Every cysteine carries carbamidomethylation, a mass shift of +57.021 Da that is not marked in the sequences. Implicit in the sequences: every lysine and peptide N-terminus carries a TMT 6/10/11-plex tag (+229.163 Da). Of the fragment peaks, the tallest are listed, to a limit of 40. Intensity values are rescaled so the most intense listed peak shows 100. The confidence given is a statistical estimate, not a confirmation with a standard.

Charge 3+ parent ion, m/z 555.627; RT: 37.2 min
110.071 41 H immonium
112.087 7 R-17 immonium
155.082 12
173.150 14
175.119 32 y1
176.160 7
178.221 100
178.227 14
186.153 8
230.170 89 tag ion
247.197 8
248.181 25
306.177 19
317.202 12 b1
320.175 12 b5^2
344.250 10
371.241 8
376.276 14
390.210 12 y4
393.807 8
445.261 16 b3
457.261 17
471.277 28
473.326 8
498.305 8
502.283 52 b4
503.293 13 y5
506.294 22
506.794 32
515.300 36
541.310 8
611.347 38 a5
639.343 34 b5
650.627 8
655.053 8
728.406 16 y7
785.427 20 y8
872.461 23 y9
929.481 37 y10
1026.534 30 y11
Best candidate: SAGGHPGSGPQLGTGR
Assignment confidence: near certain, 99%
Bonds covered: 11 of 15
Species: Mus musculus
Residues whose order the peaks leave open: A2-G3, P10-Q11, G13-G15

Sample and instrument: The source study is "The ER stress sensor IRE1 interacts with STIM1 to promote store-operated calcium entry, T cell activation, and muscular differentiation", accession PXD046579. This one is from Mus musculus. Recorded for this sample: strain: mouse embryonic fibroblasts; material: cells; medium: 25 mM glucose medium; extract: Fe-NTA phosphopeptide enrichment; mixed genotypes: IRE1 knockout and IRE1 knockout with IRE1-HA re-expression. The digest was prepared with trypsin. Measured on Orbitrap Fusion Lumos (HCD).